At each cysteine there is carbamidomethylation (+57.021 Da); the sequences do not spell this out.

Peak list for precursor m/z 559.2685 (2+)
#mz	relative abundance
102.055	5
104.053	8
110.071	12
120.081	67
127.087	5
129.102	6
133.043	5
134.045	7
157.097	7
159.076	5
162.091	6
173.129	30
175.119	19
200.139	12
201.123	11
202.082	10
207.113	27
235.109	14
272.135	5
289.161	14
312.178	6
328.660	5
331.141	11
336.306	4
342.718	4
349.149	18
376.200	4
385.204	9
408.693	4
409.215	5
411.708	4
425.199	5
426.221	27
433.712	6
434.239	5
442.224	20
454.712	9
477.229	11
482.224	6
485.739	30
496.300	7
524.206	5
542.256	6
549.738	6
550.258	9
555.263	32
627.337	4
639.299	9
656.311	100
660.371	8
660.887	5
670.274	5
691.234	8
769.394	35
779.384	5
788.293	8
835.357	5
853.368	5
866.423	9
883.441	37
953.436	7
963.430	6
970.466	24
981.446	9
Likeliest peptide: FSNLTEHNR
Confidence: 0.90
Elemental formula: C47H72N16O16 | Calculated mass: 1116.5312 Da | Mass error: -7.8 ppm | Order not fixed by the main ion series: none
Matched peaks:
656.31  y5
120.08  Imm-F
883.44  y7
769.39  y6
555.26  y4
485.74  y8(2+)
426.22  y3
207.11  a2
970.47  y8
442.22  y7(2+)
175.12  y1
349.15  b3
289.16  y2
235.11  b2
110.07  Imm-H
477.23  y8-NH3(2+)
331.14  b3-H2O
202.08  int. SN
385.20  y6(2+)
866.42  y7-NH3
953.44  y8-NH3
433.71  y7-NH3(2+)
328.66  y5(2+)
102.06  Imm-E
272.14  y2-NH3
376.20  y6-H2O(2+)

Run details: Precursor fragmentation: HCD. Material: synthetic peptides.